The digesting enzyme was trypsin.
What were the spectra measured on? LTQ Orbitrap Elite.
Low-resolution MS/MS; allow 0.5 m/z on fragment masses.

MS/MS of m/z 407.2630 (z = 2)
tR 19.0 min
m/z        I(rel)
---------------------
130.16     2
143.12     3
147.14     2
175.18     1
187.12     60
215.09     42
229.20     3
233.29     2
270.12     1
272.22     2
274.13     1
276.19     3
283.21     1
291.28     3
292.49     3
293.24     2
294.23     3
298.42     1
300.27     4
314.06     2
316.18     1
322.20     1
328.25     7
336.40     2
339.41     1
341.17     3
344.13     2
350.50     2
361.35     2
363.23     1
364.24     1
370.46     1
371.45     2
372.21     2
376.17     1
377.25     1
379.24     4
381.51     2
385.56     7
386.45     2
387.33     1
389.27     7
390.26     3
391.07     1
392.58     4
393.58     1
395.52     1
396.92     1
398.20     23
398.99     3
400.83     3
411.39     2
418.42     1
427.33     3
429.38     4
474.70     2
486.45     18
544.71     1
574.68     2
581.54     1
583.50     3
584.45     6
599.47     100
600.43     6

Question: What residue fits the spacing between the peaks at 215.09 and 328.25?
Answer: The interval measures 113.16 and matches leucine or isoleucine (L/I), residue mass 113.08.

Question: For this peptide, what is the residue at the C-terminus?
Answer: Arginine (R)

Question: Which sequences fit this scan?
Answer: TIITPLR (prob. 95%)

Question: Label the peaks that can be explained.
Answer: 486.45 (y4+); 599.47 (y5+); 215.09 (b2+); 328.25 (b3+); 429.38 (b4+); 187.12 (a2+); 398.20 (p-H2O++); 600.43 (y5+ 13C)

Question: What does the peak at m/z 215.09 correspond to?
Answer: m/z 215.09 is b2+: the first 2 residues (TI), charge 1+.

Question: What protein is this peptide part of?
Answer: Uncharacterized protein (Tb09.160.2250, Q38FG8), residues 105 to 111.